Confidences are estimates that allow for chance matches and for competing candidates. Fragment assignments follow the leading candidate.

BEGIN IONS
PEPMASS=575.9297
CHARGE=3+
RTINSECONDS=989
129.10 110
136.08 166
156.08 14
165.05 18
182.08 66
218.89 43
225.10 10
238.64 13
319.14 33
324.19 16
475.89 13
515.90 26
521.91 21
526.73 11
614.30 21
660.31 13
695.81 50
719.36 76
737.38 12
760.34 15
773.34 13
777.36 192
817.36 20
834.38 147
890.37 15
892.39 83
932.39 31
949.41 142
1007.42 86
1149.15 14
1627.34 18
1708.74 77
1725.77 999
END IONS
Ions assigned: y1 +Y 182.08, y2 +H 319.14, y6 777.36, y7 +D 892.39, y8 +D 1007.42, b3 2+ +RYR 238.64, b5 +QD 719.36, b6 +D 834.38, b7 +D 949.41, y6-NH3 760.34, b6-NH3 817.36, b7-NH3 932.39, b11-NH3 2+ 695.81, prec 1725.77, int. SH 225.10, imm Y 136.08
Call: RYRQDDDQRSSHY - very high
Mods: none | Calculated monoisotopic mass: 1724.7615 Da | Error: +3.3 ppm | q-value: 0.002 | From protein: Staphylococcal nuclease domain-containing protein 1 (SND1, Q7KZF4)

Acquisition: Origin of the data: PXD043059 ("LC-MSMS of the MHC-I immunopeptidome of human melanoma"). Organism: Homo sapiens. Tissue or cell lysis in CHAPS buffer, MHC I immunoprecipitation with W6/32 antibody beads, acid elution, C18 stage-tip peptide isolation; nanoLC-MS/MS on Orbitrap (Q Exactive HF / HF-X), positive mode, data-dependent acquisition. Experimental condition: extract: MHC class I immunoprecipitated peptides. A protease was not used on the sample before the peptides were measured.